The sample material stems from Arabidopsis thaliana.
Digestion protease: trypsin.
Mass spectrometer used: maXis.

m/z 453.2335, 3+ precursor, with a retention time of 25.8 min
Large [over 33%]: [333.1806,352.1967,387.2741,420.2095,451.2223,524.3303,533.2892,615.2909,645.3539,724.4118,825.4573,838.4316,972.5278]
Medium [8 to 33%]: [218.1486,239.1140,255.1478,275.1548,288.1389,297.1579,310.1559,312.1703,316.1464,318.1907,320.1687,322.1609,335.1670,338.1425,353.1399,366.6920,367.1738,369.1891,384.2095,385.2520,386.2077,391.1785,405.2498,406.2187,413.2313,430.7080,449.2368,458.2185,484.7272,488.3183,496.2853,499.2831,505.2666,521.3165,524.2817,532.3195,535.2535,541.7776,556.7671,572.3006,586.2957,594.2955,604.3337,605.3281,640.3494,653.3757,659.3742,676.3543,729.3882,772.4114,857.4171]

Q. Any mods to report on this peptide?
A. Negative.

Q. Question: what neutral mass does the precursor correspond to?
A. Subtract 1.00728 from the m/z and multiply the result by 3: 1356.679 Da.

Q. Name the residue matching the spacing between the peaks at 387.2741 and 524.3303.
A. The spacing comes out at 137.0562. That corresponds to histidine (H), residue mass 137.0589.

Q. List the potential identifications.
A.
1. AEGQFTAEHVIR [very high]

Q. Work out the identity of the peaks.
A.
318.1907	y5-H2O++
387.2741	y3
413.2313	y7++
524.3303	y4
653.3757	y5
724.4118	y6
825.4573	y7
972.5278	y8

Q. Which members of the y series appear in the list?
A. y3, y4, y5, y6, y7 and y8.